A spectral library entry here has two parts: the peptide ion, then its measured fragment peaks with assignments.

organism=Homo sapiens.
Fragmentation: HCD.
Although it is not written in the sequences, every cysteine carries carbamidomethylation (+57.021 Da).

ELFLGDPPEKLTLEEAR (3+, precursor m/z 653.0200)
120.082 41 Imm-F
129.067 2
129.103 8
136.077 2
141.067 2
143.119 2
147.114 2
159.093 5
170.061 4
170.118 2
175.120 9 y1
195.114 2 internal PP
197.130 11
199.109 2 internal PE-CO
215.140 32 a2
225.124 6 b2-H2O
226.120 4
227.104 4 internal PE
233.166 11 internal LF-CO
240.135 4
243.135 15 b2
246.157 20 y2
261.161 4 internal LF
272.173 3
286.141 3 internal LGD
324.157 5 internal PPE
344.200 3
355.199 3 internal PEK
372.195 8 b3-H2O
375.199 4 y3
390.206 3 b3
433.210 3 internal FLGD
452.253 8 internal PPEK
468.284 2 internal PEKL
486.202 2
504.244 6 y4
505.254 3
547.324 2
575.309 2
593.331 14 y10 2+
617.327 8 y5
618.339 5
632.856 5 y11-H2O 2+
633.349 5 y11-NH3 2+
641.857 100 y11 2+
666.384 2 internal PPEKLT
688.386 2
718.376 14 y6
727.883 2 y13 2+
728.384 3 y13 2+ M+1
731.426 2
784.424 4 y14 2+
819.438 2
831.463 12 y7
857.961 2 y15 2+
858.468 3 y15 2+ M+1
908.519 2
959.558 7 y8
990.521 3
1034.032 2
1037.560 5
1088.589 5
1185.656 7 y10
1282.701 4 y11
ID confidence: 99%

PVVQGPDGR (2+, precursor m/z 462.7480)
110.071 4
129.102 5
130.065 8
130.086 2
132.080 3
147.112 2
149.045 4
167.055 8
169.133 42 a2
175.119 2 y1
182.081 14
197.128 39 b2
200.091 3
213.086 2 internal PD
216.068 2
222.090 2
223.063 2
225.043 3
228.134 2 internal VQ
232.140 22 y2
234.079 3
241.081 2
296.196 9 b3
313.222 2
324.984 2
341.017 9
342.997 2
359.028 100
361.025 4
424.254 3 b4
429.088 45
444.218 6 y4
445.119 6
464.956 12
472.894 2
484.214 2 y5-NH3
501.241 29 y5
509.569 2
552.917 2
595.601 2
611.285 3 y6-H2O
612.273 16 y6-NH3
629.300 21 y6
693.348 3
694.332 2
728.366 61 y7
773.336 2
827.436 12 y8
ID confidence: 99%

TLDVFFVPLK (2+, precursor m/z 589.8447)
143.118 4
147.113 13 y1
157.134 2
158.092 2
166.086 3
169.133 4
173.128 4
174.055 2
175.119 4
183.124 3
183.149 10 internal PL-CO
187.107 9 internal DV-CO
187.144 100 a2
187.160 4
197.128 13 b2-H2O
199.181 3
201.122 2 internal LD-CO
211.144 9 internal PL
215.103 4 internal DV
215.139 26 b2
219.148 5
225.123 3
229.117 4 internal LD
243.132 3
246.129 2
258.144 3
260.196 3 y2
268.019 2
268.057 3
276.136 2
286.036 2
295.145 4 internal FF
298.137 3
310.213 8 internal VPL
315.169 2
330.166 28 b3
333.142 3
339.237 3 y3-H2O
348.652 4
349.661 2
357.250 67 y3
362.170 17 internal DVF
394.214 3 internal VFF
412.646 2
425.151 3
451.192 2
456.313 10 y4
464.220 3
472.288 2
485.239 3
509.241 12 internal DVFF
517.164 5
548.761 3
557.267 4
561.302 14
580.313 4
603.387 10 y5
657.363 3
739.378 4
750.455 24 y6
777.472 4
849.520 14 y7
964.548 49 y8
986.956 3
ID confidence: 99%